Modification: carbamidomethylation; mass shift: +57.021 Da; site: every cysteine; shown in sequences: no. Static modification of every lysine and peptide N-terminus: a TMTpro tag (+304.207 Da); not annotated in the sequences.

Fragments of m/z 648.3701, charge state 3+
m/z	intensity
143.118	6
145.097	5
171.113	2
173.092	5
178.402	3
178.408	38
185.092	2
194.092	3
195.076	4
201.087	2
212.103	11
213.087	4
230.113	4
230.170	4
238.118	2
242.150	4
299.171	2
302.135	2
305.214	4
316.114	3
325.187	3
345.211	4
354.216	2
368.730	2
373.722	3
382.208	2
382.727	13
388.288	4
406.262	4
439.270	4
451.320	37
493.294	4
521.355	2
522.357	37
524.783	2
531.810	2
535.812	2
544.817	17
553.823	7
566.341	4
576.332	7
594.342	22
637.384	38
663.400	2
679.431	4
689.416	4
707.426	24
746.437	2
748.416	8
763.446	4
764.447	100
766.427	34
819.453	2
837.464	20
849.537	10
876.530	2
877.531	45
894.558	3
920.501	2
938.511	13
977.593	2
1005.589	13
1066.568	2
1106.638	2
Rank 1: TSTLGLQTAEDAK [0.99]
Bond coverage: 12 of 12
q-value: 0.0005
From protein: Centrosomal protein of 97 kDa (CEP97, Q8IW35)
Protein positions: 277-289
Taxon: Homo sapiens
Peptide ends: one end was not made by the enzyme
Order not fixed by the main ion series: none
What each peak is: {"143.118": "internal LG-CO", "145.097": "internal TA-CO", "171.113": "internal LG", "173.092": "internal TA", "201.087": "internal AE", "212.103": "internal QT-H2O", "230.113": "internal QT", "242.150": "internal LQ", "299.171": "internal GLQ", "302.135": "internal TAE", "305.214": "tag ion", "316.114": "internal AED", "406.262": "b1", "451.320": "y1", "493.294": "b2", "522.357": "y2", "524.783": "y7-H2O++", "576.332": "b3-H2O", "594.342": "b3", "637.384": "y3", "679.431": "a4", "689.416": "b4-H2O", "707.426": "b4", "746.437": "b5-H2O", "748.416": "y4-H2O", "764.447": "b5", "766.427": "y4", "819.453": "y5-H2O", "837.464": "y5", "849.537": "a6", "877.531": "b6", "920.501": "y6-H2O", "938.511": "y6", "977.593": "a7", "1005.589": "b7", "1066.568": "y7", "1106.638": "b8"}

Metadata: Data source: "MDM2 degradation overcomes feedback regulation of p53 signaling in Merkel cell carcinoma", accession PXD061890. The sample was sourced from Homo sapiens. The protease used was trypsin. For these measurements the instrument was Orbitrap Fusion Lumos and fragmentation was done by HCD.